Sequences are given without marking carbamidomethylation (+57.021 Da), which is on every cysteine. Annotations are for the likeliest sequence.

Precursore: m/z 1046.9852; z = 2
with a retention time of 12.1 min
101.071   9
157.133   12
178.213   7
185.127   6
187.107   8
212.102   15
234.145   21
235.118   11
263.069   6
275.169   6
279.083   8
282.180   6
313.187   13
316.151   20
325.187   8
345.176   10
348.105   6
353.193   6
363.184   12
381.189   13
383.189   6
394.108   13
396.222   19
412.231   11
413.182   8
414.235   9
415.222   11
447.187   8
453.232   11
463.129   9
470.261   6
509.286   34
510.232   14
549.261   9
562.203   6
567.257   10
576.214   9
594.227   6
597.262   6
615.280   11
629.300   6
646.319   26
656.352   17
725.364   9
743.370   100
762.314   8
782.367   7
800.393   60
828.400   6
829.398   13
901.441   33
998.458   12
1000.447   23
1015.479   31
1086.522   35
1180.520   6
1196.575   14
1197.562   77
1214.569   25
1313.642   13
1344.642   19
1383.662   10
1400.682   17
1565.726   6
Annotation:
101.071 imm Q
187.107 b2+
234.145 y2+
279.083 internal MM[+15.9949]
282.180 b3-H2O+
316.151 internal SLD
345.176 y3-H2O+
363.184 y3+
381.189 internal PPW
394.108 internal DMM[+15.9949]
413.182 internal PWE
415.222 b4+
447.187 internal SLDM
510.232 internal PPWE
549.261 y4+
597.262 internal PPWES
629.300 y5-NH3+
646.319 y5+
725.364 y6-H2O+
743.370 y6+
762.314 b7-H2O+
800.393 y7+
901.441 y8+
998.458 y9-NH3+
1015.479 y9+
1086.522 y10+
1196.575 y11-H2O+
1197.562 y11-NH3+
1214.569 y11+
1313.642 y12+
1383.662 y13-NH3+
1400.682 y13+
Candidate sequences:
#1 VSLDMM[+15.9949]SVQANTGPPWESK (moderate, 70%)
#2 VSLDM[+15.9949]MSVQANTGPPWESK (very low, 30%)
Localization is not certain.
Precursor neutral mass: 2091.956 Da

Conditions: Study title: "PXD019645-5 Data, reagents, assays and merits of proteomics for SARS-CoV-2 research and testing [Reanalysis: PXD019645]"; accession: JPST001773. Cell lysate digested and fractionated offline (about 48 fractions); fractions analysed by LC-MS/MS on an Orbitrap Fusion Lumos, processed with MaxQuant. Digestion was done with trypsin. The data come from Orbitrap Fusion Lumos.